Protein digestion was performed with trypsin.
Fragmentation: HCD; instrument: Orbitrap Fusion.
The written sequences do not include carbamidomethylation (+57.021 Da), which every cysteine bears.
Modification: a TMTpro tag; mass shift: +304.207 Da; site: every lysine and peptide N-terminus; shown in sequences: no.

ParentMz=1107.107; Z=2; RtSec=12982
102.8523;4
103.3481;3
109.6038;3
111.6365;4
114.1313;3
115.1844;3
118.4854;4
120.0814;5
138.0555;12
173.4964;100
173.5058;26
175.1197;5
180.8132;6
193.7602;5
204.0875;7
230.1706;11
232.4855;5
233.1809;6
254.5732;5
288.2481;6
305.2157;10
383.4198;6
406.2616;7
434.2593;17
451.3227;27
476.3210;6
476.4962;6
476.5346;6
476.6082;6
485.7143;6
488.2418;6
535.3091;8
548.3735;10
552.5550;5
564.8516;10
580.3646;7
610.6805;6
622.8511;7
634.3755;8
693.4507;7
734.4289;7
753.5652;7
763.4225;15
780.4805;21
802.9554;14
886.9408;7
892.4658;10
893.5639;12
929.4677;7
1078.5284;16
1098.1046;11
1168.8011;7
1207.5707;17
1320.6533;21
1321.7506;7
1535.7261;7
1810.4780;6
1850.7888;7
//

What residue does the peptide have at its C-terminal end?
K, that is, lysine.

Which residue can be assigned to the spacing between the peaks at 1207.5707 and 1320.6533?
The residue matching the gap of 113.0826 is leucine or isoleucine (L/I), residue mass 113.0841.

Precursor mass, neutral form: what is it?
From (m/z − 1.00728) × 2 we get 2212.199 Da.

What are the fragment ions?
451.3227 [y1 +K], 580.3646 [y2 +E], 693.4507 [y3 +L], 780.4805 [y4 +S], 893.5639 [y5 +I], 1321.7506 [y9], 434.2593 [b1 +E], 535.3091 [b2 +T], 634.3755 [b3 +V], 763.4225 [b4 +E], 892.4658 [b5 +E], 1078.5284 [b7 +GE], 1207.5707 [b8 +E], 1320.6533 [b9 +I], 406.2616 [a1], 1098.1046 [precursor-H2O(2+)], 305.2157 [cleaved tag]

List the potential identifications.
ETVEEGEEIISLEK
Estimated probability: 0.99

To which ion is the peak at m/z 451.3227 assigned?
m/z 451.3227 = y1; the last residue (K), charge 1+.